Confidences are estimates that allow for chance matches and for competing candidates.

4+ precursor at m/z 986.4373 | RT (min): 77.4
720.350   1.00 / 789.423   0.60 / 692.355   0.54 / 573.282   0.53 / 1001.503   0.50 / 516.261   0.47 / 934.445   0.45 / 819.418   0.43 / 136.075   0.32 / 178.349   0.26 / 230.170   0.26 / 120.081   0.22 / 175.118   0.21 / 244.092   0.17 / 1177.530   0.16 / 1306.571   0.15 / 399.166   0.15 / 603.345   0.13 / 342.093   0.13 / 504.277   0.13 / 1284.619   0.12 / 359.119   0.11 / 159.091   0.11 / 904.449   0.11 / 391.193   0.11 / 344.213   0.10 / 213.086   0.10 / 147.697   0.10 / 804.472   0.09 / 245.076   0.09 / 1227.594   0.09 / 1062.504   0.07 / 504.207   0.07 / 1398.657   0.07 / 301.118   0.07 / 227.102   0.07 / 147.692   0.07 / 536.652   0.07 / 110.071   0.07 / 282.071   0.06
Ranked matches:
* [+229.1629]-NGDGFVDQDEYIADM[+15.9949]FSHEENGPEPDWVLSER	high
Molecular formula: C168[13C]4H245N42[15N]O62S | Calculated mass: 3941.7165 Da | Precursor mass error: +0.9 ppm | Intensity explained: 89% | Cleavages seen: 19 of 31 | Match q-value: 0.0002 | Organism: Homo sapiens | Neutral mass: 3941.720 Da | Order taken from the database: G2-D3, Y11-E20, P23-E24, S30-E31
Explained peaks: 175.118 is y1, 391.193 is y3, 504.277 is y4, 603.345 is y5, 789.423 is y6, 904.449 is y7, 1001.503 is y8, 1227.594 is y10, 1284.619 is y11, 1398.657 is y12, 344.213 is b1, 516.261 is b3, 573.282 is b4, 720.350 is b5, 819.418 is b6, 934.445 is b7, 1062.504 is b8, 1177.530 is b9, 1306.571 is b10, 692.355 is a5, 213.086 is int(PD), 227.102 is int(PE), 244.092 is int(DQ), 245.076 is int(DE), 359.119 is int(DQD), 399.166 is int(PDW), 110.071 is immonium H, 120.081 is immonium F, 136.075 is immonium Y, 159.091 is immonium W, 230.170 is intact tag

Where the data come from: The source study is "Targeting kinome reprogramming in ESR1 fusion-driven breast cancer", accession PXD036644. Species listed for the study: Homo sapiens and Mus musculus. Experimental condition: material: patient-derived xenograft tumor; clinical group: ER-positive breast cancer; fraction: 04. For digestion, trypsin was used. Measured on LTQ Orbitrap (HCD).